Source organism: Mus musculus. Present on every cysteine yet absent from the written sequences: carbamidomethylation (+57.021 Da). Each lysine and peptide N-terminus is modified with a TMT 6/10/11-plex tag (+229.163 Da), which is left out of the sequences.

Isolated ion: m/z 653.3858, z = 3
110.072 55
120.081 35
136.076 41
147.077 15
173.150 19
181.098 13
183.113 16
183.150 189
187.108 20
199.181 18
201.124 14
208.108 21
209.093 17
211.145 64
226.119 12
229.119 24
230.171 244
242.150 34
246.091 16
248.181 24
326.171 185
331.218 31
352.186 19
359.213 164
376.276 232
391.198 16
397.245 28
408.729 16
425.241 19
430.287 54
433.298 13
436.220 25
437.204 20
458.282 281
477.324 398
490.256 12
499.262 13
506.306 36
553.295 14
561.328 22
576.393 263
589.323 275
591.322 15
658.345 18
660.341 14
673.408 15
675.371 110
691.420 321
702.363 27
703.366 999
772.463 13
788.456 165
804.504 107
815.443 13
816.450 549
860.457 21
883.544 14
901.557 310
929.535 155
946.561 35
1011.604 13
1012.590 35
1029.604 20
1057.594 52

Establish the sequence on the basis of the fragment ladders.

The precursor's neutral mass is 1957.136 Da, given m/z 653.3858 and charge 3+.

For the y series, read from the C-terminus and start from water plus a proton (19.018):
y1 376.276: +357.258 = K(+229.16)
y2 477.324: +101.048 = T
y3 576.393: +99.069 = V
y4 691.420: +115.027 = a gap consistent with D
y5 804.504: +113.084 = L/I
y6 901.557: +97.053 = P
The whole peptide (MH+) lies 1056.59 above the last y ion, matching a gap that this step does not resolve

b series from the N-terminal end, starting value H+ (1.007):
b1 359.213: +358.206 = E with the terminal +229.16
b2 458.282: +99.069 = V
b3 589.323: +131.041 = M
b4 703.366: +114.043 = N
b5 816.450: +113.084 = L/I
b6 929.535: +113.085 = L/I
b7 1057.594: +128.059 = Q

These steps get as far as EVMNLLQPL<gap 115.027>VTK, leaving the gaps open. Any L could be I.

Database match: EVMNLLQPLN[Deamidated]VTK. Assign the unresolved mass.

The gap of 115.027 is N[Deamidated], calculated 115.027.
Calculated mass 1957.132 Da; observed 1957.136 Da.

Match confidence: 99%
Fragment annotation: y1 376.276, y2 477.324, y3 576.393, y4 691.420, y5 804.504, y6 901.557, b1 359.213, b2 458.282, b3 589.323, b4 703.366, b5 816.450, b6 929.535, b7 1057.594, y4-H2O 673.408, y6-H2O 883.544, y7-H2O 1011.604, y7-NH3 1012.590, y7-H2O 2+ 506.306, a1 331.218, a2 430.287, a3 561.328, a4 675.371, a5 788.456, a7 1029.604, int(VT-H2O) 183.113, int(PL-CO) 183.150, int(VT) 201.124, int(PL) 211.145, int(QP) 226.119, int(LN[Deamidated]) 229.119, int(LQ) 242.150, int(MN) 246.091, int(PLN[Deamidated]) 326.171, int(PLN[Deamidated]V) 425.241, whole tag 230.171